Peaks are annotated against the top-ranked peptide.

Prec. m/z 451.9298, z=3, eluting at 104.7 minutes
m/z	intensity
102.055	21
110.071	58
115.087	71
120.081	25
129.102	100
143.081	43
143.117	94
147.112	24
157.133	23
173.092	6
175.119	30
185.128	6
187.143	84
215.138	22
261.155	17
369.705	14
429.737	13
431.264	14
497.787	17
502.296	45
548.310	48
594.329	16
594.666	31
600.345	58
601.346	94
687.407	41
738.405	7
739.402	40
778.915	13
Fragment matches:
ion	m/z
y1 +K	147.112
y2 +N	261.155
y4 +AV	431.264
y5 +A	502.296
b7	739.402
b10²⁺ +LAA	497.787
y1-H2O	129.102
immonium E	102.055
Leading candidate: KLPEAEALAAVNK
Estimated probability: 90%
Modified residues: none
Formula: C60H104N16O19
Species: Pseudomonas putida

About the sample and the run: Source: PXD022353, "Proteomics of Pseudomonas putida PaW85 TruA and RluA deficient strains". Taxonomy: Pseudomonas putida KT2440. Sample conditions: strain: PaW85 (KT2440 isogenic); material: whole cells; genotype: wild type; medium: M9 glucose + casamino acids; time: mid-log phase. Proteolysis was carried out with trypsin. The measurements were made on LTQ Orbitrap XL.